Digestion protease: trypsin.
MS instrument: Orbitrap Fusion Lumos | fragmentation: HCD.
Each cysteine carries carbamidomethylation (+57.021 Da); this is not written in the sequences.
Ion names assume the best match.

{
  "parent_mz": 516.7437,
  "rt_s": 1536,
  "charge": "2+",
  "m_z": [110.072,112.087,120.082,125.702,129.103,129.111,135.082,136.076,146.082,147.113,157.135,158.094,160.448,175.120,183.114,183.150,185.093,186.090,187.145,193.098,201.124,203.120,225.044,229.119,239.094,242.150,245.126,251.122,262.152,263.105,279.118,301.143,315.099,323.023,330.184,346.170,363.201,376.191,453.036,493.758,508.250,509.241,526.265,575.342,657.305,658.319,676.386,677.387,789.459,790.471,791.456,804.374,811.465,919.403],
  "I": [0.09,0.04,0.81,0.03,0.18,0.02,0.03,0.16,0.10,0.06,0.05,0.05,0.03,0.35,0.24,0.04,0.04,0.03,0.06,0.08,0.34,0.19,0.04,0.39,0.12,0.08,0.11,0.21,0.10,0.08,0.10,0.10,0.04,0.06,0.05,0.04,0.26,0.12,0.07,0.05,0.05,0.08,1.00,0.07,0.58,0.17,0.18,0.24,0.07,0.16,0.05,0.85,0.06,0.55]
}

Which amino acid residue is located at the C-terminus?
Arginine, symbol R.

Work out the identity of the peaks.
175.120 y1, 262.152 y2, 363.201 y3, 526.265 y4, 657.305 y5, 804.374 y6, 919.403 y7, 229.119 b2, 376.191 b3, 158.094 y1-NH3, 245.126 y2-NH3, 346.170 y3-NH3, 508.250 y4-H2O, 509.241 y4-NH3, 201.124 a2, 251.122 internal FM-CO, 263.105 internal DF, 279.118 internal FM, 112.087 imm R-NH3, 120.082 imm F, 136.076 imm Y

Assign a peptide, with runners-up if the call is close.
LDFMYTSR
ID confidence: 0.99